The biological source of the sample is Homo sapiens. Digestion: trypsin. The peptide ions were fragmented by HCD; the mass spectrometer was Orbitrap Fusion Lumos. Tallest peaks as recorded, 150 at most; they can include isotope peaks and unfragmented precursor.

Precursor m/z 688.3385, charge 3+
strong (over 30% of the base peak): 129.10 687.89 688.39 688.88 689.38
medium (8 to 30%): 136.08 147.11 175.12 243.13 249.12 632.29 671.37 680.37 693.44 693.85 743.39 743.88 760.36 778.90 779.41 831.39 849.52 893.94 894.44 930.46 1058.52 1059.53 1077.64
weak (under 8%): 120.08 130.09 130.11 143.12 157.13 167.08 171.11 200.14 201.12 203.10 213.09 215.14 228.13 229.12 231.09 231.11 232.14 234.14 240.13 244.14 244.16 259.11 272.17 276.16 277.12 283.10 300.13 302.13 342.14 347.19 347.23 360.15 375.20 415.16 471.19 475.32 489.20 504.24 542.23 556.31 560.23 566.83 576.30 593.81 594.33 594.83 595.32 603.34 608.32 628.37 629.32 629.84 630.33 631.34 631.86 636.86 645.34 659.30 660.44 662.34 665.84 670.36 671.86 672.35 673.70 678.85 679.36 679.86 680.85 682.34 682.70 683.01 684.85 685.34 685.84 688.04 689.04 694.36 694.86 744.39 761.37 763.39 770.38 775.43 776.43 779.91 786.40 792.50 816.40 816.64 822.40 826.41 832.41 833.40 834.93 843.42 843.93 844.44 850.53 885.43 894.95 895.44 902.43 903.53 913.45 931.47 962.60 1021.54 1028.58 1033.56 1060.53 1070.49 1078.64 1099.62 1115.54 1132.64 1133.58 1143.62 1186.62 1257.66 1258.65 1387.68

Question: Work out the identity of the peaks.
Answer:
imm. F 120.08
y1 175.12
a2 249.12
b2-H2O 259.11
b2 277.12
internal-TEA 302.13
b3-H2O 360.15
y3 375.20
b4-H2O 489.20
y4 504.24
b5-H2O 560.23
y10++ 593.81
y11++ 629.32
y5 632.29
b6-H2O 659.30
p-H2O+++ 682.34
y12-H2O++ 684.85
y12-NH3++ 685.34
y12-NH3++ 13C 685.84
y12++ 693.85
y13++ 743.39
y13++ 13C 743.88
y13++ 13C2 744.39
y6 760.36
y6 13C 761.37
y14-NH3++ 770.38
y14++ 778.90
y14++ 13C 779.41
y14++ 13C2 779.91
y7 831.39
y15++ 843.42
y15++ 13C 843.93
y16-NH3++ 885.43
y16++ 893.94
y16++ 13C 894.44
y16++ 13C2 894.95
y8-NH3 913.45
y8 930.46
y8 13C 931.47
y9 1058.52
b10-H2O 1115.54
y10 1186.62
y11 1257.66
y11 13C 1258.65

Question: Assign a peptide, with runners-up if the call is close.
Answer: EFTEAVEAKQVAQQEAER (almost certain, 99%)
Another precursor seems to contribute: NGQDLGVAFKISK (2+), giving y1 147.11, y2 234.14, b3 300.13, b4 415.16, y4 475.32, y7 792.50, y8 849.52, b9 902.43, y9 962.60, b11 1143.62